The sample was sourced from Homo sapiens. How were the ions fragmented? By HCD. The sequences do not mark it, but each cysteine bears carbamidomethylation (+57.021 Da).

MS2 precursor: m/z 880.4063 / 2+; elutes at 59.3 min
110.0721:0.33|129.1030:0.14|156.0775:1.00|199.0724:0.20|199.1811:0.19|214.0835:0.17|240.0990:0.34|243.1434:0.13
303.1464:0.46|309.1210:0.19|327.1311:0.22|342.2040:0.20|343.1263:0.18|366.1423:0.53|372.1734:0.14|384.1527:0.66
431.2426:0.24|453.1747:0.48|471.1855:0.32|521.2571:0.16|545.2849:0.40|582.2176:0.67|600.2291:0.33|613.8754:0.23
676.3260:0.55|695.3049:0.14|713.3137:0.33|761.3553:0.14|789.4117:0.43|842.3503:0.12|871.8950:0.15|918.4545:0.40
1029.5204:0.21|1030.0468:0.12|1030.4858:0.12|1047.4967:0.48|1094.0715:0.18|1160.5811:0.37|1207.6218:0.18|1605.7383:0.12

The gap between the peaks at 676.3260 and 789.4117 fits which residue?
The separation is 113.0857, consistent with leucine or isoleucine (L/I) at residue mass 113.0841.

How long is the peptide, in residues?
Number of residues: 15.

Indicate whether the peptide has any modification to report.
Yes, modified as follows: cyclisation to pyroglutamate on the N-terminus.

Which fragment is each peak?
156.0775 (y1), 303.1464 (y2), 431.2426 (y3), 545.2849 (y4), 676.3260 (y5), 789.4117 (y6), 918.4545 (y7), 1047.4967 (y8), 1160.5811 (y9), 240.0990 (b2), 327.1311 (b3), 384.1527 (b4), 471.1855 (b5), 600.2291 (b6), 713.3137 (b7), 842.3503 (b8), 309.1210 (b3-H2O), 366.1423 (b4-H2O), 453.1747 (b5-H2O), 582.2176 (b6-H2O), 695.3049 (b7-H2O), 871.8950 (parent-NH3²⁺), 521.2571 (MNKF internal), 110.0721 (imm(H))

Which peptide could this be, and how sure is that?
(pyro)-QQSGSELEELMNKFH [firm, 99%]